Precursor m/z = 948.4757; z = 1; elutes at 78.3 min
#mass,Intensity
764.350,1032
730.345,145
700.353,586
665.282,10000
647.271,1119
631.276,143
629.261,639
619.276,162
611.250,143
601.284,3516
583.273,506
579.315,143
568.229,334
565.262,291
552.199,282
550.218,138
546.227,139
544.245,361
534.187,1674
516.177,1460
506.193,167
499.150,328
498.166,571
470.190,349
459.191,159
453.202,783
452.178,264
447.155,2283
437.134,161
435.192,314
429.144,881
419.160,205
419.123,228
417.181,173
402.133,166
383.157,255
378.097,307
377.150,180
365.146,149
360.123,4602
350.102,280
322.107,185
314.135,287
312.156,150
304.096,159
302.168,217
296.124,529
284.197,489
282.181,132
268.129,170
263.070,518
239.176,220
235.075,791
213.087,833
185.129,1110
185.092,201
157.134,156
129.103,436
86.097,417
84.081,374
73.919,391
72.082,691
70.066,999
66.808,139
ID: LAVPDM[+15.9949]SSL
Estimated probability: 0.99
Not ruled out: none
Explained intensity: 70%
Backbone bonds with an ion: 5 of 8
Organism: Homo sapiens
Neutral mass: 947.468 Da
Stretches of unproven order: L1-A2, M6-S7, S8-L9
Peak identities: 453.202: y4; 568.229: y5 +D; 665.282: y6 +P; 764.350: y7 +V; 185.129: b2 +LA; 284.197: b3 +V; 730.345: b7; 435.192: y4-H2O; 550.218: y5-H2O; 601.284: y6-CH4SO; 647.271: y6-H2O; 700.353: y7-CH4SO; 579.315: b6-CH4SO; 157.134: a2; 304.096: M[+15.9949]SS-H2O internal; 312.156: VPD internal; 322.107: M[+15.9949]SS internal; 350.102: DM[+15.9949]S internal; 360.123: PDM[+15.9949] internal; 437.134: DM[+15.9949]SS internal; 447.155: PDM[+15.9949]S internal; 459.191: VPDM[+15.9949] internal; 534.187: PDM[+15.9949]SS internal; 70.066: imm. P; 72.082: imm. V; 86.097: imm. L/I

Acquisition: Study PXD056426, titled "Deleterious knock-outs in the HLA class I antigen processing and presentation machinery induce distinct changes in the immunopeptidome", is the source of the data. Organism: Homo sapiens. Sample details: strain: HAP1; material: cultured cells; extract: HLA class I immunopeptides (W6/32 immunoprecipitation). Undigested sample; no protease applied. The peptide ions were fragmented by HCD; the mass spectrometer was Q Exactive HF.